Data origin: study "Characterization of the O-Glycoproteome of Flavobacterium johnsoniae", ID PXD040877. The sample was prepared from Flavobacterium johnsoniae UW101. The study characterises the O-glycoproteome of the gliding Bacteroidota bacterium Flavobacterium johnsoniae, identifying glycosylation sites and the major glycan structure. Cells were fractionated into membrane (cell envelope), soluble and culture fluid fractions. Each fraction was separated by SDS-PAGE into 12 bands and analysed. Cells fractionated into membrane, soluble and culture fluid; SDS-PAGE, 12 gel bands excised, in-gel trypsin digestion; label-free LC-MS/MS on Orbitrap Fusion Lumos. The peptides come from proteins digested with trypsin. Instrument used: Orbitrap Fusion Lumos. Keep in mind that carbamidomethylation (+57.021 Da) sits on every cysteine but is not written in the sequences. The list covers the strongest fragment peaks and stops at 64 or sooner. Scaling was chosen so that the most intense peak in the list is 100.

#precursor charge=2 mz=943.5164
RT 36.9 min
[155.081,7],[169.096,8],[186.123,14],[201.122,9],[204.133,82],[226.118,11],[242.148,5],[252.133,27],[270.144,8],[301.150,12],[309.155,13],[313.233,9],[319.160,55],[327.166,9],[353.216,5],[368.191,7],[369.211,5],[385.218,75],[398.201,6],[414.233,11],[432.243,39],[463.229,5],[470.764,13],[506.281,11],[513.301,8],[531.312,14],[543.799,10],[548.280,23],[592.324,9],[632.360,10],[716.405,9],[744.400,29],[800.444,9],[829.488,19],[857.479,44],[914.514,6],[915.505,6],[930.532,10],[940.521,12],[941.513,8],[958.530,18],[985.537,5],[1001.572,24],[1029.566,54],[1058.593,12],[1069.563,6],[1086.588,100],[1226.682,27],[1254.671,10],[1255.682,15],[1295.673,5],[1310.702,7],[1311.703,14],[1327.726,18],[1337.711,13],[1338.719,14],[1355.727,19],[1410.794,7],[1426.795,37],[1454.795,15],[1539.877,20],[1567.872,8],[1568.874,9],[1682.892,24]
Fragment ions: y2 +GK = 204.13, y3 +D = 319.16, y4 +L = 432.24, y5 +V = 531.31, y6 +T = 632.36, y8 +PA = 800.44, b3 +RLD = 385.22, b4 +Y = 548.28, b6 +PV = 744.40, b7 +L = 857.48, b8 +T = 958.53, b9 +A = 1029.57, b10 +G = 1086.59, b10^2+ = 543.80, b11^2+ +P = 592.32, b12 +A = 1254.67, b13 +T = 1355.73, b14 +V = 1454.80, b15 +L = 1567.87, b16 +D = 1682.89, y2-18 = 186.12, y3-18 = 301.15, y4-18 = 414.23, y5-18 = 513.30, b3-17 = 368.19, b8-18 = 940.52, b8-17 = 941.51, b9-18^2+ = 506.28, b10-17 = 1069.56, b13-18 = 1337.71, a6 = 716.41, a7 = 829.49, a8 = 930.53, a9 = 1001.57, a10 = 1058.59, a12 = 1226.68, a13 = 1327.73, a14 = 1426.80, a15 = 1539.88, internal GP = 155.08, internal PA = 169.10, internal TV = 201.12, internal AGP = 226.12, internal PAT-18 = 252.13, internal PAT = 270.14, internal TAGP = 327.17, internal PATV = 369.21, b12 M+1 = 1255.68, b13-18 M+1 = 1338.72, b15 M+1 = 1568.87
Leading candidate: RLDYPVLTAGPATVLDGK (secure)
Elemental formula: C85H140N22O26 | Precursor mass error: -6.7 ppm | Matched intensity: 91% | Species: Flavobacterium johnsoniae | Precursor neutral mass: 1885.018 Da | Residues whose order the peaks leave open: R1-D3, P5-V6, G17-K18